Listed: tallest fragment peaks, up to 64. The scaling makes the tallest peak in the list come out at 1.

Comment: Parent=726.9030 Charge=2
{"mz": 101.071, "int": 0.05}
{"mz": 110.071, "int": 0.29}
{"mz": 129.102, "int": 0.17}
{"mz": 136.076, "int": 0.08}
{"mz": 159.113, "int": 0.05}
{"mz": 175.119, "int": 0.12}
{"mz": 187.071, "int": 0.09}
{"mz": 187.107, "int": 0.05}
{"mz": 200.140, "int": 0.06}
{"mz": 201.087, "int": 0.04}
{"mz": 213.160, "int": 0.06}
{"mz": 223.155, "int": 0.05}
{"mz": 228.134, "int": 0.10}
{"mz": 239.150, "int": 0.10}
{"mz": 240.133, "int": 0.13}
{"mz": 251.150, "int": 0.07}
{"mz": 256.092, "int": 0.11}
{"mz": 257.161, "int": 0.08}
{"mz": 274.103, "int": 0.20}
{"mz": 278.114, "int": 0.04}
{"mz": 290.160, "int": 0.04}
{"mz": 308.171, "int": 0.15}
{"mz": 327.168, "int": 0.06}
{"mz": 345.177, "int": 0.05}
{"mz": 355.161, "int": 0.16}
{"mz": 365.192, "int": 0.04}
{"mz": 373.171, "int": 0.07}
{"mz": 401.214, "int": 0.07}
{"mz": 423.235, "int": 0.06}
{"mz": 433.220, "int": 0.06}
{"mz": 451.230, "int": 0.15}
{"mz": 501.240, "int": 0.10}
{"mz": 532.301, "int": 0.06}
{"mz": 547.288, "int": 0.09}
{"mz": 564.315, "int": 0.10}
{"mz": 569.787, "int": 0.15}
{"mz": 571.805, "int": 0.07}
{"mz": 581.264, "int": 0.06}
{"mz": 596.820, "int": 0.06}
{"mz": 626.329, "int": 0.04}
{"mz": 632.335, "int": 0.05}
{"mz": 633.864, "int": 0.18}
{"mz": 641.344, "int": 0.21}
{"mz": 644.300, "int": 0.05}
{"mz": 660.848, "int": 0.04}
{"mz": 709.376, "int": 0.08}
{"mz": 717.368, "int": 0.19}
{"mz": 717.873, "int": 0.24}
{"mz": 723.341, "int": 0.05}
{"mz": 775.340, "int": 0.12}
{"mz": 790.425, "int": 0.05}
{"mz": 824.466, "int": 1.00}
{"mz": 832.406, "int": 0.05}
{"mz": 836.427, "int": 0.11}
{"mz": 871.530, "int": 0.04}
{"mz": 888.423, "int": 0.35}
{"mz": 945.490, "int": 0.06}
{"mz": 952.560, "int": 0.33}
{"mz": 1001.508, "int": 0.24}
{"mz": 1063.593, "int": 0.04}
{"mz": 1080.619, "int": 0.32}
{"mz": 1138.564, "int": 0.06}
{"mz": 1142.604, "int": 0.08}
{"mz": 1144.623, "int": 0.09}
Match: GESVQKPLLYYR
Assignment confidence: 0.90
Molecular formula: C67H105N17O19 | Mass error: +9.8 ppm | Explained intensity: 33% | Neutral mass: 1451.791 Da | Cleavage: one end was not made by the enzyme
Fragment ions: 101.071 imm Q; 136.076 imm Y; 175.119 y1; 187.071 b2; 256.092 b3-H2O; 274.103 b3; 345.177 a4; 355.161 b4-H2O; 373.171 b4; 532.301 y8-NH3²⁺; 633.864 y10²⁺; 824.466 y6; 1063.593 y8-NH3; 1080.619 y8

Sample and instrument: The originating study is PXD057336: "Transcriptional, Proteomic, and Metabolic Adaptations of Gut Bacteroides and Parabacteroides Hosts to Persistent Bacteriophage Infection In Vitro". Peptides were produced with trypsin as the protease. Peptides were fragmented with HCD and the spectra were recorded on Orbitrap Exploris 480.